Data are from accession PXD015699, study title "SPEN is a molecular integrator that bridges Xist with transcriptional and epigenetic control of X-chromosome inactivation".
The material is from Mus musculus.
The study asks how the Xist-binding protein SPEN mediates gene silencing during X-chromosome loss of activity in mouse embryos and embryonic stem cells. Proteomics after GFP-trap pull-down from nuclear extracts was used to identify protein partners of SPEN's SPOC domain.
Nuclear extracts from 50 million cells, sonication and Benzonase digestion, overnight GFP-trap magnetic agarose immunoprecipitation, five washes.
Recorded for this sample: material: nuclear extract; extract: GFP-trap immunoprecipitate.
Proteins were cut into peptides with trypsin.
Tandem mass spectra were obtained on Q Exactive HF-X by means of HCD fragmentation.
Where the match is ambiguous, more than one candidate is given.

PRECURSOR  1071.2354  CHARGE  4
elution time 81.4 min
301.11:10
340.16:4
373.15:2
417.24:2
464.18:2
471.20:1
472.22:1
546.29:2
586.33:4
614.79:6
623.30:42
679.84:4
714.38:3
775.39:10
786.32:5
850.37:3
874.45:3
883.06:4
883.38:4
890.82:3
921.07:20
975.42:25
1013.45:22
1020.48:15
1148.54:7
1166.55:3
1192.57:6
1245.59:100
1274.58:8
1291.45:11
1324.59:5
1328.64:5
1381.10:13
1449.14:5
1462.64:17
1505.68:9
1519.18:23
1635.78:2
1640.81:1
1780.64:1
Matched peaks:
- 417.24: y3 +ELR
- 546.29: y4 +E
- 775.39: y6 +TQ
- 1020.48: y8 +NM
- 1148.54: y9 +Q
- 1245.59: y10 +P
- 623.30: y10++
- 679.84: y11++ +L
- 1635.78: y13 +NY
- 301.11: b3 +(+42.01)-SNG
- 464.18: b4 +Y
- 1291.45: b11
- 890.82: b15++
- 883.06: b23+++
- 1381.10: b24++ +N
- 921.07: b24+++
- 1462.64: b25++ +Y
- 975.42: b25+++
- 1519.18: b26++ +L
- 614.79: y10-NH3++
- 340.16: internal PQN
- 471.20: internal PQNM
Sequences that fit:
  (+42.01)-SNGYEDHMAEDCRDDIGRTNLIVNYLPQNMTQEELR | 35%
Precursor neutral mass: 4280.912 Da